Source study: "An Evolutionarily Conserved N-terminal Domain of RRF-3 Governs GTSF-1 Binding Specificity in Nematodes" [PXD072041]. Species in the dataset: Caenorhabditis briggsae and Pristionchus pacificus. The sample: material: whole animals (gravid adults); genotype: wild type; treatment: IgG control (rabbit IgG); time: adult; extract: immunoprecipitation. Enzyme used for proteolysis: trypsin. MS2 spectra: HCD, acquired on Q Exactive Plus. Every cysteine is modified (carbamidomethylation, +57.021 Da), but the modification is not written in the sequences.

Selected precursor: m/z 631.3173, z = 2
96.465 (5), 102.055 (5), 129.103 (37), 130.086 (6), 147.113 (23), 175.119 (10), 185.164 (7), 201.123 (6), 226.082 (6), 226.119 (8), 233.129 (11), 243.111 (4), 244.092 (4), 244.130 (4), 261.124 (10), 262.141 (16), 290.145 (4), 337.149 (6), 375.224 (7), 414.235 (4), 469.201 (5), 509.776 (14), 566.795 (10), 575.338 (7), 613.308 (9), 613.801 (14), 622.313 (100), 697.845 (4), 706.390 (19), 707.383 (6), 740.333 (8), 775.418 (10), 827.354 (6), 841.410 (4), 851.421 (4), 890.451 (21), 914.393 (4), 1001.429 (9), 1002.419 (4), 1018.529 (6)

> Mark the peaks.
a1: 102.055
y1-H2O: 129.103
y1-NH3: 130.086
y1: 147.113
int(SL): 201.123
b2-H2O: 226.082
b2: 244.092
y2-H2O: 244.130
y2: 262.141
y3: 375.224
b4-H2O: 469.201
y9 2+: 509.776
y10 2+: 566.795
y5: 575.338
prec-H2O 2+: 622.313
y7: 775.418
y8: 890.451

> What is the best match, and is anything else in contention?
ENKDAESLLDK (99%)

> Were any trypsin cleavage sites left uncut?
Cleavage did not occur after K3; the total is 1.

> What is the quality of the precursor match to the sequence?
The calculated m/z comes out at 631.3172, for an error of +0.2 ppm.

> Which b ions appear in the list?
b2.

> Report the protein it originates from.
Lam-3 (WBGene00109058, A0A2A6BM23, Pristionchus pacificus), residues 1768 to 1778.